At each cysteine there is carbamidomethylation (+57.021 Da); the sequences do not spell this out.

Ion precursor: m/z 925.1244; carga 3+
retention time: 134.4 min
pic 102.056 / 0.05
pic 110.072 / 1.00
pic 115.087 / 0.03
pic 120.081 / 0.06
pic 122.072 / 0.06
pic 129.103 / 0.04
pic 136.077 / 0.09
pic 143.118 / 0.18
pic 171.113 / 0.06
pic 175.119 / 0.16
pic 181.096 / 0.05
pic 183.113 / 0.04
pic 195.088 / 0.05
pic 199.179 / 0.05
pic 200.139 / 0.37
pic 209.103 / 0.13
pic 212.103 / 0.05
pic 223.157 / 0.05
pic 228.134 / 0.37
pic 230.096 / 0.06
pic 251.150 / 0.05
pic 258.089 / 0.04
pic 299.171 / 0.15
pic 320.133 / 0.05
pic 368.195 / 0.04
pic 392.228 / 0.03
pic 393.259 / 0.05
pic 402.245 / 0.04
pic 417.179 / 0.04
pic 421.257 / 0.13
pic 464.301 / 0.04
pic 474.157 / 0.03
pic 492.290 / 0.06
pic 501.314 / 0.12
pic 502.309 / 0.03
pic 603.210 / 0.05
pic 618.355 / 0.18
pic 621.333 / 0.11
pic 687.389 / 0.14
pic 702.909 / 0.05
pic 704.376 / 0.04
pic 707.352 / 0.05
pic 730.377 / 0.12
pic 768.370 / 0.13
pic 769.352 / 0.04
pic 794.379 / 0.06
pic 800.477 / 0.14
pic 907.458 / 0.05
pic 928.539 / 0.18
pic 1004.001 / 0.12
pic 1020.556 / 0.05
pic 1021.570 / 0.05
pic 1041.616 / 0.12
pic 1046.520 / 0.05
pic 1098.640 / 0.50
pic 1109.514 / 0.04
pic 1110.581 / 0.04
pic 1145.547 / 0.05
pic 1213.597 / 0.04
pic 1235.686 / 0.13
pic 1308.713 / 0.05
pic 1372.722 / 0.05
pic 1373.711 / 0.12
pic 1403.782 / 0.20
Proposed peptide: GILHAEM(ox)PCSEEPAHGLQLWVNLR (0.99)
Modified residues: oxidation on M7 | Calculated monoisotopic mass: 2772.3476 Da | Precursor mass error: +1.4 ppm | Explained intensity: 75% | Backbone bonds with an ion: 15 of 23 | Neutral mass: 2772.351 Da
Explained peaks:
y1 175.119
y3 402.245
y4 501.314
y5 687.389
y6 800.477
y7 928.539
y8 1041.616
y9 1098.640
y10 1235.686
y10++ 618.355
y12 1403.782
b2 171.113
b4 421.257
b5 492.290
b6 621.333
b7 768.370
y6-NH3++ 392.228
b7-CH4SO 704.376
a2 143.118
a4 393.259
a5 464.301
HG internal 195.088
NL-CO internal 200.139
HA internal 209.103
LH-CO internal 223.157
NL internal 228.134
PC-CO internal 230.096
LH internal 251.150
PC internal 258.089
GLQ internal 299.171
PCSEE internal 603.210
E immonium 102.056
H immonium 110.072

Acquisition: Origin (species): Homo sapiens. Sample details: strain: HUVEC (primary human umbilical vein endothelial cells); material: endothelial cells; extract: cytoplasmic protein fraction; treatment: untreated control; method: Q Exactive, data-dependent acquisition, label-free. The sample was digested using trypsin. Fragmented using HCD.